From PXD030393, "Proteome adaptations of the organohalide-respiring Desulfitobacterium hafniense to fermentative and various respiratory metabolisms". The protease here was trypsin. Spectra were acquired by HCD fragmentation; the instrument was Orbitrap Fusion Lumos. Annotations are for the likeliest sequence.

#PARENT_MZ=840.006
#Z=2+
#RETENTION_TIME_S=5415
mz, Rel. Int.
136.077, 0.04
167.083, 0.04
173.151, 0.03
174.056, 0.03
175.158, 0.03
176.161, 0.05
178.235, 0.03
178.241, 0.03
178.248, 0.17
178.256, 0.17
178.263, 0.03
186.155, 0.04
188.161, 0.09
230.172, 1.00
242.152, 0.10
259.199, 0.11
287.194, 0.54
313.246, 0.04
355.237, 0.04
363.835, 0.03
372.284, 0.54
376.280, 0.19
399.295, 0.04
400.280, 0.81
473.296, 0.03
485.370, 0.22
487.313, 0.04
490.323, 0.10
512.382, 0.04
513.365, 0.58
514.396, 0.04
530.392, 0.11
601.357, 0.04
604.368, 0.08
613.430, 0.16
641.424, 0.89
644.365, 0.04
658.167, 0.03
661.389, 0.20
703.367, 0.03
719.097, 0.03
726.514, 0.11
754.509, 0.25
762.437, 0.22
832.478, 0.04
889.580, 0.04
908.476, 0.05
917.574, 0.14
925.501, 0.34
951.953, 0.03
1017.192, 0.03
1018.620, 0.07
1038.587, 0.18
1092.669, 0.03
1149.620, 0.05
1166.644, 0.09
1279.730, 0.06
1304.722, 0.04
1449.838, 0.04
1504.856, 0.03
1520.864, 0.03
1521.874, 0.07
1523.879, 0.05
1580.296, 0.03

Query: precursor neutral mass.
1677.997 Da [(m/z − 1.00728) × 2].

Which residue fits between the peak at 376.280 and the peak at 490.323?
It works out to 114.043, which fits asparagine (N) (residue mass 114.043).

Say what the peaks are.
{"Imm-Y": 136.077, "intact tag": 230.172, "IQ internal": 242.152, "a1": 259.199, "b1": 287.194, "LIQ internal": 355.237, "a2": 372.284, "y1": 376.280, "b2": 400.280, "y2-NH3": 473.296, "a3": 485.370, "y2": 490.323, "b3": 513.365, "y3": 604.368, "a4": 613.430, "b4": 641.424, "y4-NH3": 644.365, "y4": 661.389, "a5": 726.514, "b5": 754.509, "y5": 762.437, "a6": 889.580, "y6-NH3": 908.476, "b6": 917.574, "y6": 925.501, "b7": 1018.620, "y7": 1038.587, "y8-NH3": 1149.620, "y8": 1166.644, "y9": 1279.730}

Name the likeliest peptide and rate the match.
[TMT6plex]-GLIQIYTGNNK[TMT6plex]
Chance of being right: 99%
Other contenders: n/a

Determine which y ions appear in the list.
y1, y2, y3, y4, y5, y6, y7, y8 and y9.